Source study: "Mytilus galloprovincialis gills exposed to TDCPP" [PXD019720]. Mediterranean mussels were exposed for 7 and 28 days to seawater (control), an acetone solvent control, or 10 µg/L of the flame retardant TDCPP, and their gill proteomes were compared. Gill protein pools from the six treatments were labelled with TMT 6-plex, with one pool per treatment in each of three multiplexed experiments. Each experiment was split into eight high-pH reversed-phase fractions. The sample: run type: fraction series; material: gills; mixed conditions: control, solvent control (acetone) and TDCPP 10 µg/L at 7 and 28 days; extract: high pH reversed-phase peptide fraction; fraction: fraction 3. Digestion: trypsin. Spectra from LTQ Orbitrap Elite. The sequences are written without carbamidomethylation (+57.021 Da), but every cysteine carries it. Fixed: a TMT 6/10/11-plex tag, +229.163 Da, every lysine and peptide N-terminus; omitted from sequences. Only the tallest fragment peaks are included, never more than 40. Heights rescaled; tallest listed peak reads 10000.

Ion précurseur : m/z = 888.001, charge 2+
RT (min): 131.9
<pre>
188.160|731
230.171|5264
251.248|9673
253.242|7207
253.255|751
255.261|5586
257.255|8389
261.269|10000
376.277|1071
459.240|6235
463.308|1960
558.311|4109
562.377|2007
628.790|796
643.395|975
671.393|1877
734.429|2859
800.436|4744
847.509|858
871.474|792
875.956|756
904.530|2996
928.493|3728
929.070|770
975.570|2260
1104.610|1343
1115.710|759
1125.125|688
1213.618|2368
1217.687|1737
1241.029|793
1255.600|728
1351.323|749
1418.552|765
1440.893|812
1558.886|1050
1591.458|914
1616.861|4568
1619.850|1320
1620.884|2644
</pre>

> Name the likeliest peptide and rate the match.
GGDVIEAGIGDVSK
Estimated probability: 99%

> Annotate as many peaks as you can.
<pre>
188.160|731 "?"
230.171|5264 "cleaved tag"
251.248|9673 "?"
253.242|7207 "?"
253.255|751 "?"
255.261|5586 "?"
257.255|8389 "?"
261.269|10000 "?"
376.277|1071 "y1"
459.240|6235 "b3"
463.308|1960 "y2"
558.311|4109 "b4"
562.377|2007 "y3"
628.790|796 "?"
643.395|975 "a5"
671.393|1877 "b5"
734.429|2859 "y5"
800.436|4744 "b6"
847.509|858 "y6"
871.474|792 "b7"
875.956|756 "?"
904.530|2996 "y7"
928.493|3728 "b8"
929.070|770 "?"
975.570|2260 "y8"
1104.610|1343 "y9"
1115.710|759 "?"
1125.125|688 "?"
1213.618|2368 "b11"
1217.687|1737 "y10"
1241.029|793 "?"
1255.600|728 "?"
1351.323|749 "?"
1418.552|765 "?"
1440.893|812 "?"
1558.886|1050 "?"
1591.458|914 "?"
1616.861|4568 "?"
1619.850|1320 "?"
1620.884|2644 "?"
</pre>

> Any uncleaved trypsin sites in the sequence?
It has none.

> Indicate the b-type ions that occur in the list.
b3, b4, b5, b6, b7, b8 and b11.

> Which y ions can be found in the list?
y1, y2, y3, y5, y6, y7, y8, y9 and y10.

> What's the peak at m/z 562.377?
The ion observed at m/z 562.377 is y3. It represents the last 3 residues (VSK), charge 1+.